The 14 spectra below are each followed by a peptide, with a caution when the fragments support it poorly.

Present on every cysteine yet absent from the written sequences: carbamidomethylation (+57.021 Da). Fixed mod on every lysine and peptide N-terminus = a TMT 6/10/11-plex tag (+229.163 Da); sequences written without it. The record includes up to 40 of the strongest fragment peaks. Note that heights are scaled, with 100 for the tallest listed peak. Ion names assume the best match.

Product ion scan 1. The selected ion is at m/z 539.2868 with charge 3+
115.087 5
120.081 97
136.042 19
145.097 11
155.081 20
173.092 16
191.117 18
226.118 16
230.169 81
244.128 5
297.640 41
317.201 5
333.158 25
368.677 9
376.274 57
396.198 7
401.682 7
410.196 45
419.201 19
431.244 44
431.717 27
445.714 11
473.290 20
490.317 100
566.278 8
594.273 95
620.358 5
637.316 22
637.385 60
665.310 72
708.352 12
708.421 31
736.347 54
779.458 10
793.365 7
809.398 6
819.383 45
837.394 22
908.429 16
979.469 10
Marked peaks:
y1: 376.274
y2: 490.317
y3: 637.385
y4: 708.421
y5: 779.458
b1: 317.201
b2: 431.244
b3: 594.273
b4: 665.310
b5: 736.347
b6: 837.394
b7: 908.429
b8: 979.469
y2-NH3: 473.290
y3-NH3: 620.358
b6-H2O: 819.383
a3: 566.278
a4: 637.316
a5: 708.352
a6: 809.398
int. AT-CO: 145.097
int. AT-H2O: 155.081
int. AT: 173.092
int. AAT-H2O: 226.118
int. AAT: 244.128
imm F: 120.081
whole tag: 230.169
Peptide: SNM(diox)AATAAFNK, 90%
Mods: dioxidation on M3 | Calculated mass: 1614.8441 Da | Measured neutral mass: 1614.839 Da

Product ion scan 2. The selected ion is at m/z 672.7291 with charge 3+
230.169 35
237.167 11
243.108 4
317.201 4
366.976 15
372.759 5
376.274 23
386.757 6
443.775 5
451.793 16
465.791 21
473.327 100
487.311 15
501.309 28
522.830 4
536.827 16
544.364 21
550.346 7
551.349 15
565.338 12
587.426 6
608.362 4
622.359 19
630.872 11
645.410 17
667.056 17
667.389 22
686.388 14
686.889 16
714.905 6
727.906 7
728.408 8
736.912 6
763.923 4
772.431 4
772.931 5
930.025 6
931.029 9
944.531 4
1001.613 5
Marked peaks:
y1: 376.274
y2: 473.327
y2^2: 237.167
y3: 544.364
y4: 645.410
y7: 944.531
b1: 587.426
b3^2: 386.757
b5^2: 465.791
b6: 1001.613
b6^2: 501.309
b7^2: 536.827
b8^2: 565.338
b9^2: 622.359
b10^2: 686.388
b11^2: 736.912
b12^2: 772.431
b11-H2O^2: 727.906
b12-NH3^2: 763.923
prec-NH3^3: 667.056
int. NQ: 243.108
whole tag: 230.169
prec-NH3^3 13C: 667.389
b10^2 13C: 686.889
b11-H2O^2 13C: 728.408
b12^2 13C: 772.931
Peptide: KGQGTAAGNQTAPK, 99%
Mods: only the fixed ones | Calculated mass: 2015.1732 Da | Measured neutral mass: 2015.165 Da

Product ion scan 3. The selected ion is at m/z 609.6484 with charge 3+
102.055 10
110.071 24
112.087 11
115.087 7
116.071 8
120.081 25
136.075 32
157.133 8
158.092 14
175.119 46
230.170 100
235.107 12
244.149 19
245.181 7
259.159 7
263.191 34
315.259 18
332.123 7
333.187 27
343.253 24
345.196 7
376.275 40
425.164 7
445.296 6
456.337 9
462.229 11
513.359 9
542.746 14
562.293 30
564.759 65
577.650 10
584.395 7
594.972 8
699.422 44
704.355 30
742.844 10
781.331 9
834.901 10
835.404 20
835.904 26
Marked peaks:
y1: 175.119
y3: 333.187
y4: 462.229
y6: 704.355
y10^2: 564.759
y14^2: 742.844
b1: 343.253
b2: 456.337
b3: 513.359
b4: 584.395
b5: 699.422
y1-NH3: 158.092
a1: 315.259
int. TSVD(na): 425.164
imm E: 102.055
imm R-NH3: 112.087
whole tag: 230.170
Peptide: ILGADTSVDLEETGR, carrying a sodium ion in place of a proton (+21.982 Da) at an undetermined site, 90%
Measured neutral mass: 1825.923 Da

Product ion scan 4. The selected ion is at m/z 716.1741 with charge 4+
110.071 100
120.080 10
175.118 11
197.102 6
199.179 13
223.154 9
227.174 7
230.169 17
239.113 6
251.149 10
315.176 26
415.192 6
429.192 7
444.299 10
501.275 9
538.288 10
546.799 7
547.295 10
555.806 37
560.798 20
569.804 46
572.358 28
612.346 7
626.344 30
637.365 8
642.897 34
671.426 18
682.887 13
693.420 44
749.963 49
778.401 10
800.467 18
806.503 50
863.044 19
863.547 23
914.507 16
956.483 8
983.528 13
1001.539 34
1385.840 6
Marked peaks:
y1: 175.118
y11^2: 642.897
y12: 1385.840
y12^2: 693.420
y13^2: 749.963
y14^2: 806.503
y15^2: 863.044
b7-NH3: 983.528
int. II-CO: 199.179
int. HI-CO: 223.154
int. II: 227.174
int. HI: 251.149
imm H: 110.071
whole tag: 230.169
y15^2 13C: 863.547
Peptide: VIQVEN(deam)SHIILTGAGALNKVLGR, 55% / VIQ(deam)VENSHIILTGAGALNKVLGR, 15% / none of these, 30%
Measured neutral mass: 2860.667 Da

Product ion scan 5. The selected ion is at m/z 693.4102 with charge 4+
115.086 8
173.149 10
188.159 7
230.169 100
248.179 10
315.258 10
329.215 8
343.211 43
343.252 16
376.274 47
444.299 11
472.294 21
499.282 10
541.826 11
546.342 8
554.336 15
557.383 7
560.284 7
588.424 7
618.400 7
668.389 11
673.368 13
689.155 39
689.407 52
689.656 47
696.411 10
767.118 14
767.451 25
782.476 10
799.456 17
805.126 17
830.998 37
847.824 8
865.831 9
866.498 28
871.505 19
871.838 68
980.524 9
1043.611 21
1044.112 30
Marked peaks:
y1: 376.274
y3: 618.400
y10^2: 830.998
y10^3: 554.336
y15^2: 1043.611
y17^3: 767.118
b1: 343.252
b2: 472.294
b4^2: 343.211
b8^2: 499.282
b4-NH3: 668.389
b8-NH3: 980.524
a1: 315.258
a2: 444.299
prec-NH3^4: 689.155
whole tag: 230.169
prec-NH3^4 13C: 689.407
prec-NH3^4 13C2: 689.656
y17^3 13C: 767.451
y15^2 13C: 1044.112
Peptide: IEGRPGASLPPLNLKELEK plus a sodium ion in place of a proton (+21.982 Da), site not determined, 40% / none of these, 60%
Measured neutral mass: 2769.612 Da

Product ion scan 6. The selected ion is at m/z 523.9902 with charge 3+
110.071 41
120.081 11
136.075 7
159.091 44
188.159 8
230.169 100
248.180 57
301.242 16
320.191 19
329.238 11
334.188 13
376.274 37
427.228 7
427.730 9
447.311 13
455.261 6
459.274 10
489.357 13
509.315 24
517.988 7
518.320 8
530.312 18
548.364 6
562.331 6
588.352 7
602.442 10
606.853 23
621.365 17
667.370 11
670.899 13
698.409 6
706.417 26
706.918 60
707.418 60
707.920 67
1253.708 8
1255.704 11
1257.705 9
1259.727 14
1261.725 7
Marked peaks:
y1: 376.274
y2: 489.357
y3: 602.442
b2: 459.274
b3: 530.312
b4: 667.370
b4^2: 334.188
b5^2: 427.228
imm H: 110.071
imm W: 159.091
whole tag: 230.169
b5^2 13C: 427.730
Peptide: TQAHWLLLK isolated at M+2, 90%
Mods: only the fixed ones | Calculated mass: 1566.9652 Da | Measured neutral mass: 1568.949 Da (M+2 peak)

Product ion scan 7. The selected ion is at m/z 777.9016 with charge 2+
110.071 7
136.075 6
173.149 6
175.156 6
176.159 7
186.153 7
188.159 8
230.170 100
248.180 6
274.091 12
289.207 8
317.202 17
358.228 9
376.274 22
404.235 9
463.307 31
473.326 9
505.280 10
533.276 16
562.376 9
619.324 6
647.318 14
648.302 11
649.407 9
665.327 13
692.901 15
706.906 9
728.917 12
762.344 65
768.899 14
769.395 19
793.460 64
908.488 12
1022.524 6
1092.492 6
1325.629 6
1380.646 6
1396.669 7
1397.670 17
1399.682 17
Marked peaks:
y1: 376.274
y2: 463.307
y3: 562.376
y4: 649.407
y6: 793.460
y7: 908.488
y8: 1022.524
b1: 317.202
b2: 404.235
b3: 533.276
b4: 647.318
b5: 762.344
b9: 1092.492
a1: 289.207
a3: 505.280
a4: 619.324
prec-H2O^2: 768.899
prec-NH3^2: 769.395
whole tag: 230.170
Peptide: SSENN(deam)GSSVSK, 99%
Mods: deamidation on N5 | Calculated mass: 1553.7939 Da | Measured neutral mass: 1553.789 Da

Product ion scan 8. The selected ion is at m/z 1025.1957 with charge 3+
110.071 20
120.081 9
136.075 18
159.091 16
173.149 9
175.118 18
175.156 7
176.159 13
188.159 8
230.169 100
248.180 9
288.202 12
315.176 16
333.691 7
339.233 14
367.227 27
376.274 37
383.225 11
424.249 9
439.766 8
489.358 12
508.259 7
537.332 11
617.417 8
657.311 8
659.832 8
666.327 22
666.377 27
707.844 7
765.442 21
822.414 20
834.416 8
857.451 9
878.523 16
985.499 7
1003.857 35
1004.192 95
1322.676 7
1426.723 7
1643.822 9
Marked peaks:
y1: 376.274
y2: 489.358
y3: 617.417
y11: 1643.822
y11^2: 822.414
b1: 367.227
b2: 424.249
b3: 537.332
b4: 666.377
b4^2: 333.691
b5: 765.442
b5^2: 383.225
b6: 878.523
b6^2: 439.766
a1: 339.233
prec-CH4SO^3: 1003.857
imm H: 110.071
imm Y: 136.075
whole tag: 230.169
prec-CH4SO^3 13C: 1004.192
Peptide: HGLEVIYM(ox)IEPIDEYCVQQLK, carrying a sodium ion in place of a proton (+21.982 Da) at an undetermined site, 90%
Measured neutral mass: 3072.565 Da

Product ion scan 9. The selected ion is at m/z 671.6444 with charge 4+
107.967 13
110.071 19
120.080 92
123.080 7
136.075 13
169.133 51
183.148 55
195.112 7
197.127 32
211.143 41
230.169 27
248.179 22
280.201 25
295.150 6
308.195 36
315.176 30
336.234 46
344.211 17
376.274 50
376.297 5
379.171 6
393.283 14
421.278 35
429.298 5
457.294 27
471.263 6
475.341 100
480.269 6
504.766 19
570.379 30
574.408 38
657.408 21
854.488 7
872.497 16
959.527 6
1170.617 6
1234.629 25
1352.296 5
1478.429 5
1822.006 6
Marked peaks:
y1: 376.274
y2: 475.341
y3: 574.408
y4^2: 336.234
b1: 344.211
b2: 457.294
b3: 570.379
b4: 657.408
b6: 872.497
b7: 959.527
b9: 1234.629
b6-H2O: 854.488
b9-CH4SO: 1170.617
a2: 429.298
int. PV-CO: 169.133
int. PI-CO: 183.148
int. PP: 195.112
int. PV: 197.127
int. PI: 211.143
int. PPI: 308.195
int. PPII: 421.278
imm F: 120.080
whole tag: 230.169
Peptide: NILSSQSM(ox)QPPIIPLFPVVK isolated at M+1, 95%
Mods: oxidation on M8 | Calculated mass: 2681.5596 Da | Measured neutral mass: 2682.548 Da (M+1 peak)

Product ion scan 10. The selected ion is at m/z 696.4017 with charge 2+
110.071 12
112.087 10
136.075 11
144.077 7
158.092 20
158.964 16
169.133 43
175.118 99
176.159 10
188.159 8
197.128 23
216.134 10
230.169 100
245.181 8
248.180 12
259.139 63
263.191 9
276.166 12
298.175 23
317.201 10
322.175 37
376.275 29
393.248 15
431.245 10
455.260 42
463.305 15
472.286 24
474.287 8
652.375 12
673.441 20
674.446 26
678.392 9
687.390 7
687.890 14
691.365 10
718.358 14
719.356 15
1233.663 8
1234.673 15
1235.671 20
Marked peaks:
y1: 376.275
y2: 463.305
y4: 673.441
b1: 317.201
b2: 431.245
b5: 718.358
a3: 474.287
prec-NH3^2: 687.390
whole tag: 230.169
y4 13C: 674.446
prec-NH3^2 13C: 687.890
b5 13C: 719.356
Peptide: SNASEPLSK isolated at M+1, 80% / none of these, 20%
Measured neutral mass: 1390.789 Da (M+1 peak)

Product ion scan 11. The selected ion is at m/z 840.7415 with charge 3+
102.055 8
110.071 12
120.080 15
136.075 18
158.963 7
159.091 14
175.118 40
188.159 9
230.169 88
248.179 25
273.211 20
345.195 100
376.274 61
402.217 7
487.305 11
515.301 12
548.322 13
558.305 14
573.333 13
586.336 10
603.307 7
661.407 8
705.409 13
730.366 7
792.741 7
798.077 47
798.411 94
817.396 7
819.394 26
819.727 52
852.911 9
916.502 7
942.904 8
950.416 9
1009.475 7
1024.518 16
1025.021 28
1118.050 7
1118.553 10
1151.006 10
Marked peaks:
y1: 175.118
y5: 603.307
y7: 817.396
b1: 345.195
b3: 515.301
a3: 487.305
imm E: 102.055
imm W: 159.091
whole tag: 230.169
Peptide: DLGWDSALERDTNVDEAVER isolated at M+1, 50% / DLGWDSALERDTN(deam)VDEAVER, 10% / none of these, 40%
Deamidation and a 13C precursor both add about 1 Da.
Measured neutral mass: 2519.203 Da (M+1 peak)

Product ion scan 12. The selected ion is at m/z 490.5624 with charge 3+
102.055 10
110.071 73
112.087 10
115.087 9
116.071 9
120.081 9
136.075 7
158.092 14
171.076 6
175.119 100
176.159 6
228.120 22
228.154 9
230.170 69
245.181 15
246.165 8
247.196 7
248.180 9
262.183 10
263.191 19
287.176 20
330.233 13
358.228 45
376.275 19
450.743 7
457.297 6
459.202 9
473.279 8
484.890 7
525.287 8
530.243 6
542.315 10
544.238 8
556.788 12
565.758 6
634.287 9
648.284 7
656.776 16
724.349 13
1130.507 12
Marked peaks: nothing assigned
Peptide: unassigned
Measured neutral mass: 1468.665 Da

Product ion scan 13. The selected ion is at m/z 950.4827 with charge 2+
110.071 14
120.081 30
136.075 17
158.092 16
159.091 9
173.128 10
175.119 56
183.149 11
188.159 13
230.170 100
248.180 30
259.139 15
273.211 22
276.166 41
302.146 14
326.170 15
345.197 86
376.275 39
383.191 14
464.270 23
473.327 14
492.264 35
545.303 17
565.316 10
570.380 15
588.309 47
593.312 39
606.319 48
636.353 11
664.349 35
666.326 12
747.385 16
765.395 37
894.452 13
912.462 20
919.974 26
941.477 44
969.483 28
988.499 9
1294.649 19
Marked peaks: nothing assigned
Peptide: not identified
Measured neutral mass: 1898.951 Da

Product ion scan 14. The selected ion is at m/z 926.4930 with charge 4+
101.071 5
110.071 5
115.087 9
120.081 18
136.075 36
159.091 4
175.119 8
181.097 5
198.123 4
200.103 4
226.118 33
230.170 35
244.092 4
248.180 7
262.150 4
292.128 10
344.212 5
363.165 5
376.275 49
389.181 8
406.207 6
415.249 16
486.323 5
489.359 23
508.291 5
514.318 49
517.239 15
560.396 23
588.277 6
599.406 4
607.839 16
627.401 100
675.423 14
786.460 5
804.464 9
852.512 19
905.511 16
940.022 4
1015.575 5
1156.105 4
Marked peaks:
y1: 376.275
y2: 489.359
y3: 560.396
y4: 675.423
y5: 804.464
y6: 905.511
b1: 344.212
b2: 415.249
b3: 514.318
b4: 627.401
b6: 852.512
b7: 1015.575
y5-H2O: 786.460
y9-NH3^2: 607.839
a3: 486.323
a4: 599.406
int. PQ-CO: 198.123
int. QA: 200.103
int. PQ: 226.118
int. QY: 292.128
int. YQA: 363.165
int. PQY: 389.181
int. PQYQ: 517.239
int. PQYQA: 588.277
imm Q: 101.071
imm F: 120.081
imm Y: 136.075
whole tag: 230.170
Peptide: NAVIPQYQALFSM(ox)DKCELNVTEDALK isolated at M+2, 85% / none of these, 15%
Mods: oxidation on M13 | Calculated mass: 3699.9461 Da | Measured neutral mass: 3701.943 Da (M+2 peak)

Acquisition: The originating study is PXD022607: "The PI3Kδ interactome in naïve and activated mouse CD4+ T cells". The material is from Mus musculus. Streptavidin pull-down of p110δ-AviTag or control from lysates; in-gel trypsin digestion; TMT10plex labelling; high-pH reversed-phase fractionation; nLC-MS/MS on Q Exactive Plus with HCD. The sample: material: CD4+ T cell blasts; extract: streptavidin affinity purification; mixed: p110δ-AviTag vs control pull-down, unstimulated vs TCR-stimulated. Digested with trypsin. The measurements used Q Exactive Plus as the mass spectrometer and HCD for fragmentation.